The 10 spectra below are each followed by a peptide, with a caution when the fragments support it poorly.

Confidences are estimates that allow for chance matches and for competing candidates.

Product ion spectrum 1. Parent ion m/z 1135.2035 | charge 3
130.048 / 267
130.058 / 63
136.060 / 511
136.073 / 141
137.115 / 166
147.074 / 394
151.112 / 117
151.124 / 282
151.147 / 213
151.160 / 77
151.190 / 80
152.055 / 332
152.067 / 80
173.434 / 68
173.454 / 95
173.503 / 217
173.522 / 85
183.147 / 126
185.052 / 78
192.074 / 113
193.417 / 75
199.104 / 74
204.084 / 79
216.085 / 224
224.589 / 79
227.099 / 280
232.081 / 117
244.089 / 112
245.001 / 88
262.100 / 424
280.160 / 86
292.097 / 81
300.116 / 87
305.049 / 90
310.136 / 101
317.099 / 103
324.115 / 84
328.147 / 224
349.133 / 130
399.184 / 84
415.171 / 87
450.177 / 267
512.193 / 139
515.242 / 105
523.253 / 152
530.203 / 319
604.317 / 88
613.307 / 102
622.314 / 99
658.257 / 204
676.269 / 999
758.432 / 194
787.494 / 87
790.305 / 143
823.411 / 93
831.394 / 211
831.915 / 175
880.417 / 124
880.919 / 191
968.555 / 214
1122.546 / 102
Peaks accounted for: none
Call: no peptide assigned

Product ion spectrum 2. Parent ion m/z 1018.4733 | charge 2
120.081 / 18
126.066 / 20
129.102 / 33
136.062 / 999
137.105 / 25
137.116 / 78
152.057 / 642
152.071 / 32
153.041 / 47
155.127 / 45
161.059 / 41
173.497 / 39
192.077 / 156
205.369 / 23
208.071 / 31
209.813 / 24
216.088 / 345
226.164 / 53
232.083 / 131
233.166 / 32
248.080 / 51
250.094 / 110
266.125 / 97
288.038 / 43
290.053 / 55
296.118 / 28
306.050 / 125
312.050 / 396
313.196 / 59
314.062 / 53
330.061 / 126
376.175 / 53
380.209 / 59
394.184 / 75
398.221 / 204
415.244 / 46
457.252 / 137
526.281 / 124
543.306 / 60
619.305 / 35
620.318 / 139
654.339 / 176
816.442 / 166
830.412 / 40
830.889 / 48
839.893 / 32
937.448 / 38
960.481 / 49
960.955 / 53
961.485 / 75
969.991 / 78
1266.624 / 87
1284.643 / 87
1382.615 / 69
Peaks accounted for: 155.127 y1 +K[Label:13C(6)15N(2)] | 226.164 y2 +A | 313.196 y3 +S | 457.252 y5 +GS | 620.318 y6 +Y | 816.442 y8 +PV | 1382.615 y13 | 398.221 b3 +FIH | 526.281 b4 +Q | 654.339 b5 +Q | 137.116 y1-H2O | 1284.643 y13-H3PO4 | 380.209 b3-H2O | 233.166 a2 | 394.184 internal-HQQ | 120.081 imm F
Call: FIHQQPQSSS[Phospho]PVYGSSAK[Label:13C(6)15N(2)] - more likely than not or FIHQQPQSS[Phospho]SPVYGSSAK[Label:13C(6)15N(2)] - less likely or FIHQQPQS[Phospho]SSPVYGSSAK[Label:13C(6)15N(2)] - less likely
The site of the modification is ambiguous.

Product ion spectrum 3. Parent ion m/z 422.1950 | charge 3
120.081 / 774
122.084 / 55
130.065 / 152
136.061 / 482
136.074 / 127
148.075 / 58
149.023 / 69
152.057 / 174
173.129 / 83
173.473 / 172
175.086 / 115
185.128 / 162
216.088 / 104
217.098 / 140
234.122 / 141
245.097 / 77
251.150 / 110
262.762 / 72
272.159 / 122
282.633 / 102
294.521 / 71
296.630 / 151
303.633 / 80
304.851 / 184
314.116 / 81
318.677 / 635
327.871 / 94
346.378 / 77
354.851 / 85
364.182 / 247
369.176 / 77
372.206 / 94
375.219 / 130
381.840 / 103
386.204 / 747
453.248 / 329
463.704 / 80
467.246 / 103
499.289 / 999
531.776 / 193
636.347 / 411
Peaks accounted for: 185.128 y1 +R[Label:13C(6)15N(4)] | 272.159 y2 +S | 386.204 y3 +N | 499.289 y4 +L | 636.347 y5 +H | 318.677 y5++ | 375.219 y6++ +L | 369.176 y3-NH3 | 453.248 y8-H3PO4++ | 234.122 a2 | 251.150 internal-LH | 120.081 imm F
Call: NFS[Phospho]SLHLNSR[Label:13C(6)15N(4)] - more likely than not or NFSS[Phospho]LHLNSR[Label:13C(6)15N(4)] - less likely
The site of the modification is ambiguous.

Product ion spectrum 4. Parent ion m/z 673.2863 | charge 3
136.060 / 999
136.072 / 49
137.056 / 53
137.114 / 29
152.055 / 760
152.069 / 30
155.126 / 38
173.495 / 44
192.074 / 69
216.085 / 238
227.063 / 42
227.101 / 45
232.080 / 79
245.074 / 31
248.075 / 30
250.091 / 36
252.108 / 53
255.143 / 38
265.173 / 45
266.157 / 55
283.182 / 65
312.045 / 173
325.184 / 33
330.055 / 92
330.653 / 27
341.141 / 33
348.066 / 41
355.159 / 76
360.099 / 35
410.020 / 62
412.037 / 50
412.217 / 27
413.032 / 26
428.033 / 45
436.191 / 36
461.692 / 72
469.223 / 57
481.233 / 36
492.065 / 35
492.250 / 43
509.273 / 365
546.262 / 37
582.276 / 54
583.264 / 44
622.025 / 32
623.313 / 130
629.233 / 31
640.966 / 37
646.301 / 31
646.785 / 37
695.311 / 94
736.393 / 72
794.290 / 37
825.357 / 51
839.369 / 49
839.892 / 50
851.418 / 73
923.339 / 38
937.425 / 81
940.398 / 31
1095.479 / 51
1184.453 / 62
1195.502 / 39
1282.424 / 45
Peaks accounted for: 155.126 y1 +K[Label:13C(6)15N(2)] | 283.182 y2 +Q | 412.217 y3 +E | 509.273 y4 +P | 255.143 y4++ | 623.313 y5 +N | 736.393 y6 +L | 851.418 y7 +D | 1095.479 y9 +DE | 325.184 b3 +GR[Label:13C(6)15N(4)]T | 794.290 b7 | 923.339 b8 +E | 1282.424 b11 +DED | 137.114 y1-H2O | 265.173 y2-H2O | 266.157 y2-NH3 | 492.250 y4-NH3 | 481.233 b5-H3PO4 | 582.276 b6-H3PO4 | 825.357 b8-H3PO4 | 940.398 b9-H3PO4 | 1184.453 b11-H3PO4 | 341.141 internal-NPE | 355.159 internal-PEQ | 360.099 internal-DED
Call: GR[Label:13C(6)15N(4)]TS[Phospho]STNEDEDLNPEQK[Label:13C(6)15N(2)] - about even or GR[Label:13C(6)15N(4)]TSS[Phospho]TNEDEDLNPEQK[Label:13C(6)15N(2)] - about even or GR[Label:13C(6)15N(4)]TSST[Phospho]NEDEDLNPEQK[Label:13C(6)15N(2)] - less likely
The site of the modification is ambiguous.

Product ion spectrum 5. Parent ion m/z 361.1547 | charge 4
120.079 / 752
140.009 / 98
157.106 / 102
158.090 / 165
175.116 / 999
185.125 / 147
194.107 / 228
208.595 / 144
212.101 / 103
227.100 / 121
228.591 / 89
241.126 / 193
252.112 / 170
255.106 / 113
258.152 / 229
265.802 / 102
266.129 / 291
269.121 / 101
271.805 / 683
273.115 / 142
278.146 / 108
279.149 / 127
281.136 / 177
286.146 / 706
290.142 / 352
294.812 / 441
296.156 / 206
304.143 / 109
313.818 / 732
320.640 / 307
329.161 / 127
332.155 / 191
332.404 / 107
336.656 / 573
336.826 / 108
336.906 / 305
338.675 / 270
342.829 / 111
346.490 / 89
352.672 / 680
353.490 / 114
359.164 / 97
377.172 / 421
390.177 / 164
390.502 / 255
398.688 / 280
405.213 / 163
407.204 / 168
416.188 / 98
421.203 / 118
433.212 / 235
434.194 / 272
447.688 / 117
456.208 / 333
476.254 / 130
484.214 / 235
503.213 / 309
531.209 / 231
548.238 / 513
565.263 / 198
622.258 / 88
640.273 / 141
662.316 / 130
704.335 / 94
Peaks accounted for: 175.116 y1 +R | 290.142 y2 +D | 377.172 y3 +S | 434.194 y4 +G | 286.146 b2 +RE | 433.212 b3 +F | 548.238 b4 +D | 704.335 b5 +R | 352.672 b5++ | 421.203 b6++ +H | 281.136 b6+++ | 157.106 y1-H2O | 158.090 y1-NH3 | 273.115 y2-NH3 | 359.164 y3-H2O | 503.213 y5-H3PO4 | 252.112 y5-H3PO4++ | 640.273 y6-H3PO4 | 320.640 y6-H3PO4++ | 398.688 y7-H3PO4++ | 269.121 b2-NH3 | 416.188 b3-NH3 | 208.595 b3-NH3++ | 531.209 b4-NH3 | 258.152 a2 | 336.656 p-H3PO4++++ | 120.079 imm F | 336.906 p-H3PO4++++ M+1
Call: REFDRHS[Phospho]GSDR - highly likely
Precursor error: +0.1 ppm
Intensity explained: 55%

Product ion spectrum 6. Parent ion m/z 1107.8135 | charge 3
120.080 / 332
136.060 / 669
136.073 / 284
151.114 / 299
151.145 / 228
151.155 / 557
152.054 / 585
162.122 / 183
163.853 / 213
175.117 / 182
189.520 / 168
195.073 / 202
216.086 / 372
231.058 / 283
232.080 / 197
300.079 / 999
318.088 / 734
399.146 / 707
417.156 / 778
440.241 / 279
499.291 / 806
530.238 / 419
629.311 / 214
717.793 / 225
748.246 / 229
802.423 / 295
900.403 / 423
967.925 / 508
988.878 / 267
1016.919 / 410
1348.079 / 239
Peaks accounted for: none
Call: no peptide assigned

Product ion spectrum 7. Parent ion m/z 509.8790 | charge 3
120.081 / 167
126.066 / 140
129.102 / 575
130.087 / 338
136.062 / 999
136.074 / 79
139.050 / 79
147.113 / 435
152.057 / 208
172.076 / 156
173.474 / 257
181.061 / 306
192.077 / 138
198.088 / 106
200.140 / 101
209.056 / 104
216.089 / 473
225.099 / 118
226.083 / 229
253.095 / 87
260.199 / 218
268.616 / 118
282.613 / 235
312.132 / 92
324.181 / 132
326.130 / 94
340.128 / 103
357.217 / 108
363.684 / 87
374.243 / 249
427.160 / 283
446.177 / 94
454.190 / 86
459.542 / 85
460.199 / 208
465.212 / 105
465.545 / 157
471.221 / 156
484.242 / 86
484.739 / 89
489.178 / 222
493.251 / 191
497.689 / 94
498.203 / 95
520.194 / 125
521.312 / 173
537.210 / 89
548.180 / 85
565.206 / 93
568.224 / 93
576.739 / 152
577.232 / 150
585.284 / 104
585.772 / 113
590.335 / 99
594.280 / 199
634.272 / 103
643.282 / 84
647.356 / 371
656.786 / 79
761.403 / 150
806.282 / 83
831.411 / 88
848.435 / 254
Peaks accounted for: 147.113 y1 +K | 260.199 y2 +L | 374.243 y3 +N | 521.312 y4 +F | 129.102 y1-H2O | 130.087 y1-NH3 | 357.217 y3-NH3 | 590.335 y5-H3PO4 | 647.356 y6-H3PO4 | 324.181 y6-H3PO4++ | 761.403 y7-H3PO4 | 848.435 y8-H3PO4 | 493.251 y9-H3PO4++ | 594.280 y11-H3PO4++ | 225.099 b2-H2O | 226.083 b2-NH3 | 312.132 b3-H2O | 427.160 b4-H2O | 565.206 b5-NH3 | 282.613 b5-H2O++ | 326.130 b6-H2O++ | 340.128 internal-SDH | 120.081 imm F
Call: QNSDHSNGS[Phospho]FNLK - almost certain
Precursor error: +0.0 ppm
Intensity explained: 44%

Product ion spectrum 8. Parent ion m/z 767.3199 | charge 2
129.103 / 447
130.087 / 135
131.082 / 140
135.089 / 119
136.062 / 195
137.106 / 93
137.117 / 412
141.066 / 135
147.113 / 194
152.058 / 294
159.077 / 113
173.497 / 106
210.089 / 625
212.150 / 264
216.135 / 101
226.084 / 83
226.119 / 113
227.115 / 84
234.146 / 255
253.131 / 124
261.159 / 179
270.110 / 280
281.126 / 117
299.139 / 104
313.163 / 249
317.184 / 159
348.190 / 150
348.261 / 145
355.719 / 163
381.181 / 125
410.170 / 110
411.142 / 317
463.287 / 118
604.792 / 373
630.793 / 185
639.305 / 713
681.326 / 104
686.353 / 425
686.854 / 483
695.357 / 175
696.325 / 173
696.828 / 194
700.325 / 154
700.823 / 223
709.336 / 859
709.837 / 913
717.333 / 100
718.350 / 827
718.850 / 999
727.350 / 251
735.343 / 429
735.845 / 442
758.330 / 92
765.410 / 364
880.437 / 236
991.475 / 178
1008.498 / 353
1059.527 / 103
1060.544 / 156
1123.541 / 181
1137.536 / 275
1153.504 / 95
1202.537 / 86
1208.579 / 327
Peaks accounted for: 147.113 y1 +K | 261.159 y2 +N | 348.190 y3 +S | 765.410 y6 +NRF | 880.437 y7 +D | 1008.498 y8 +Q | 1137.536 y9 +E | 1208.579 y10 +A | 604.792 y10++ | 159.077 b2 +GT | 129.103 y1-H2O | 130.087 y1-NH3 | 991.475 y8-NH3 | 639.305 y11-H3PO4++ | 141.066 b2-H2O | 299.139 b4-H3PO4 | 131.082 a2 | 758.330 p-H2O++
Call: GTS[Phospho]AEQDNRFSNK - almost certain
Precursor error: -0.3 ppm
Intensity explained: 27%

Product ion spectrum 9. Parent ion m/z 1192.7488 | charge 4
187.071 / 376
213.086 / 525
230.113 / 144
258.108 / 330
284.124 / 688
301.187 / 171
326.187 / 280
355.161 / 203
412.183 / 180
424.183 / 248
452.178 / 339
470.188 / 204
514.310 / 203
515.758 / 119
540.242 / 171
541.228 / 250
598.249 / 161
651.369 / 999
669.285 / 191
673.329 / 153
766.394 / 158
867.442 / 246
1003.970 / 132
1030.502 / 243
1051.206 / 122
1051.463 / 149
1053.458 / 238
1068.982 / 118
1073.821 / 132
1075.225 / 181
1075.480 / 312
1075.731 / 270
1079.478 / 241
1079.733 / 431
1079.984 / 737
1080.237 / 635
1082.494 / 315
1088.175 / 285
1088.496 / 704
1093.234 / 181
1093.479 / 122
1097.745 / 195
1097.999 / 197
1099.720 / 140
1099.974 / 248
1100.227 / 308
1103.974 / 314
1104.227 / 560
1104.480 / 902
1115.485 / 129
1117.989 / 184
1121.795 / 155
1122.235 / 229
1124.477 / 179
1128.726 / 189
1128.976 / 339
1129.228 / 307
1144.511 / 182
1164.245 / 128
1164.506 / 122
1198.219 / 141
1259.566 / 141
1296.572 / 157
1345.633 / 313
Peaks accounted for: none
Call: unidentified

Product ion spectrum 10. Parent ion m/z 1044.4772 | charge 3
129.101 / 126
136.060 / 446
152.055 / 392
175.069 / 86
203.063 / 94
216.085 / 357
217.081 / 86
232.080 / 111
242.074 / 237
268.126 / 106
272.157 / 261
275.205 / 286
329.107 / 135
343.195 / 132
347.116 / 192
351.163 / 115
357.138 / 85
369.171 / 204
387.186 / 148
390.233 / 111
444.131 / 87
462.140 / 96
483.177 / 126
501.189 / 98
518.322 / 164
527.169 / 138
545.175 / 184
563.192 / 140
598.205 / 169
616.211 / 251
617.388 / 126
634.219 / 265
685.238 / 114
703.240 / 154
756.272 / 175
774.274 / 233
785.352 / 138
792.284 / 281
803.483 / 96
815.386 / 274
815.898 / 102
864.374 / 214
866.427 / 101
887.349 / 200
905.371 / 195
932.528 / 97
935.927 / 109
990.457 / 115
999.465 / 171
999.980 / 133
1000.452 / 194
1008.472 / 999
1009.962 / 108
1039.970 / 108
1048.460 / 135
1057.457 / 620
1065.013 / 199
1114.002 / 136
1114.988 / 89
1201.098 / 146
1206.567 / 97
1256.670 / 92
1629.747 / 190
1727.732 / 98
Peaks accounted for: 275.205 y2 +KK | 390.233 y3 +D | 518.322 y4 +K | 617.388 y5 +V | 803.483 y7 +SV | 932.528 y8 +E | 1727.732 y15 | 864.374 y15++ | 1057.457 y19++ | 1114.002 y20++ +I | 203.063 b2 +DS | 347.116 b4 +GS | 462.140 b5 +D | 563.192 b6 +T | 634.219 b7 +A | 792.284 b9 +SA | 905.371 b10 +I | 129.101 y1-H2O | 1629.747 y15-H3PO4 | 815.386 y15-H3PO4++ | 1008.472 y19-H3PO4++ | 1048.460 y19-H2O++ | 1065.013 y20-H3PO4++ | 242.074 b3-H2O | 329.107 b4-H2O | 444.131 b5-H2O | 545.175 b6-H2O | 616.211 b7-H2O | 703.240 b8-H2O | 774.274 b9-H2O | 887.349 b10-H2O | 1000.452 b11-H2O | 175.069 a2 | 217.081 internal-DT | 272.157 internal-SAI | 343.195 internal-VKD | 387.186 internal-PSTT | 815.898 y15-H3PO4++ M+1
Call: DSGSDTASAIIPSTTPSVDS[Phospho]DDESVVKDKK - about even or DSGSDTASAIIPSTTPS[Phospho]VDSDDESVVKDKK - less likely
The site of the modification is ambiguous.

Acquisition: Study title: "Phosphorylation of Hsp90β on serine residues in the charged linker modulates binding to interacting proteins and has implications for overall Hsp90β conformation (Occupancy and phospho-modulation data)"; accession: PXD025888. Source organism: Homo sapiens. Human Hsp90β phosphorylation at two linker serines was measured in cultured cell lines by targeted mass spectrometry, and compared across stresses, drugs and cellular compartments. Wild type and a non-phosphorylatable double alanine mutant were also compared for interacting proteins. Mass spectrometer: Orbitrap Fusion.